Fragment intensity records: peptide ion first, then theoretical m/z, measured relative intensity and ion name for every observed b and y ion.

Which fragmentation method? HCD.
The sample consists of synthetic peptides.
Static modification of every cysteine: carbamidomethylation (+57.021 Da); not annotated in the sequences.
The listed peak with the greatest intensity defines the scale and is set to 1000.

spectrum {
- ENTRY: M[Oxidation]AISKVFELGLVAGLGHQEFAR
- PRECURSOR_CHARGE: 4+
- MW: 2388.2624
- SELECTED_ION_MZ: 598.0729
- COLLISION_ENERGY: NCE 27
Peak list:
(219.080,173) [b2]
(332.164,147) [b3]
(461.739,218) [b8^2+]
(507.759,488) [y9^2+]
(518.281,153) [b9^2+]
(543.278,1000) [y10^2+]
(546.792,364) [b10^2+]
(592.812,666) [y11^2+]
(649.354,332) [y12^2+]
(650.326,140) [y5]
(677.865,784) [y13^2+]
(686.709,265) [y19^3+]
(724.404,131) [y20^3+]
(734.407,273) [y14^2+]
(748.083,166) [y21^3+]
(844.406,304) [y7]
(872.462,259) [y16^2+]
(921.997,139) [y17^2+]
(922.470,192) [b8]
(1014.512,160) [y9]
(1092.576,133) [b10]
}

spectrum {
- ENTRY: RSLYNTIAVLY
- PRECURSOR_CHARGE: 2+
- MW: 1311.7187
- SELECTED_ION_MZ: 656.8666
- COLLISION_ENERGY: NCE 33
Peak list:
(182.081,179) [y1]
(295.165,360) [y2]
(317.669,11) [b5^2+]
(357.224,7) [b3]
(368.193,220) [b6^2+]
(394.234,8) [y3]
(424.735,261) [b7^2+]
(460.253,221) [b8^2+]
(465.271,5) [y4]
(509.788,13) [b9^2+]
(520.288,29) [b4]
(634.331,67) [b5]
(735.378,485) [b6]
(848.462,233) [b7]
(919.500,1000) [b8]
(1018.568,928) [b9]
(1131.652,93) [b10]
}

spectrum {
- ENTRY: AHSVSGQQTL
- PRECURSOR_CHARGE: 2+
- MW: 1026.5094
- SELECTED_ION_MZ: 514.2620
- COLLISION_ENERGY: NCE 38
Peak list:
(132.102,455) [y1]
(209.103,1000) [b2]
(233.150,564) [y2]
(296.135,574) [b3]
(334.162,176) [b7^2+]
(395.204,352) [b4]
(482.236,257) [b5]
(539.257,304) [b6]
(667.316,597) [b7]
(795.374,327) [b8]
}